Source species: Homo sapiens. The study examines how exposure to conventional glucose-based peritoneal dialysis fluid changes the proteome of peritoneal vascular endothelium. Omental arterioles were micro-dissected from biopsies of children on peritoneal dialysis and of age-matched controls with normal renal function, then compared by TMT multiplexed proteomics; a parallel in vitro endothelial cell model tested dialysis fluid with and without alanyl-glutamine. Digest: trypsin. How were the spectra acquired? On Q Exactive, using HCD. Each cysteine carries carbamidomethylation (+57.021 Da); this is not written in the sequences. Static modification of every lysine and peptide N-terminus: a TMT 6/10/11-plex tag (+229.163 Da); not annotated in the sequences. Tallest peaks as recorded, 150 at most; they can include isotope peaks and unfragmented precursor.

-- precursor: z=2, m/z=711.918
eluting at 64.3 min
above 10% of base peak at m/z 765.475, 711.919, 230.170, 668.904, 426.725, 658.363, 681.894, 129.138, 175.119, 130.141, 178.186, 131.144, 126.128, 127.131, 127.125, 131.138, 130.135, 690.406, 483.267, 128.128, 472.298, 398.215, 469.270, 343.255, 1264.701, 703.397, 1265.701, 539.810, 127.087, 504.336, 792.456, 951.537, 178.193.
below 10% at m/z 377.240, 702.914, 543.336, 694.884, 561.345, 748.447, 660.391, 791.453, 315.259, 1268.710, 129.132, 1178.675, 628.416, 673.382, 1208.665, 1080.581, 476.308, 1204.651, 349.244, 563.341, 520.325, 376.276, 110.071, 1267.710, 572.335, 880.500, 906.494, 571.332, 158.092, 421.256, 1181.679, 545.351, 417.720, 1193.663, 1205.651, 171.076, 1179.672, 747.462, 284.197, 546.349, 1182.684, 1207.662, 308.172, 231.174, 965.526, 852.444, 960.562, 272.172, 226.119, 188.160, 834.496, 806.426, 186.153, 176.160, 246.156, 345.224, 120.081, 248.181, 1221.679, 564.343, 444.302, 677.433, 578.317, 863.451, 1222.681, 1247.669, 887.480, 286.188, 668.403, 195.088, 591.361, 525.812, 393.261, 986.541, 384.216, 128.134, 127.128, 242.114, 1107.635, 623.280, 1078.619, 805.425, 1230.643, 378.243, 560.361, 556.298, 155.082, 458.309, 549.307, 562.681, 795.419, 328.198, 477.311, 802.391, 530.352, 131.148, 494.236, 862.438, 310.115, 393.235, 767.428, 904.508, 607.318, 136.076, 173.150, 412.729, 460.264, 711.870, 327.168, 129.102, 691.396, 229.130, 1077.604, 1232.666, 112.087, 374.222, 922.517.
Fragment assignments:
175.119: y1
246.156: y2
345.224: y3
458.309: y4
628.416: y6
765.475: y7
880.500: y8
951.537: y9
1080.581: y10
343.255: b1
472.298: b2
543.336: b3
658.363: b4
795.419: b5
398.215: b5^2
852.444: b6
426.725: b6^2
965.526: b7
483.267: b7^2
1078.619: b8
539.810: b8^2
158.092: y1-NH3
229.130: y2-NH3
328.198: y3-NH3
748.447: y7-NH3
417.720: b6-H2O^2
315.259: a1
444.302: a2
767.428: a5
702.914: precursor-H2O^2
711.919: precursor^2
195.088: int HG
284.197: int GLL
308.172: int HGL
310.115: int N(deam)HG
421.256: int HGLL
110.071: H immonium
112.087: R-NH3 immonium
230.170: cleaved tag
126.128: reporter ion
127.125: reporter ion
127.128: reporter ion
127.131: reporter ion
128.128: reporter ion
128.134: reporter ion
129.132: reporter ion
129.138: reporter ion
130.135: reporter ion
130.141: reporter ion
131.138: reporter ion
131.144: reporter ion
131.148: reporter ion
231.174: cleaved tag+i
Possible identities:
1. LEAN(deam)HGLLVAR - secure, 99%
Modifications: deamidation on N4
Chemical formula: C60[13C]4H108N17[15N]O18
Monoisotopic mass: 1421.8194 Da
Share of listed intensity explained: 60%
Cleavages seen: 10 of 10
From protein: Caveolae-associated protein 3 (CAVIN3, Q969G5)
Location: 109-119
Measured neutral mass: 1421.821 Da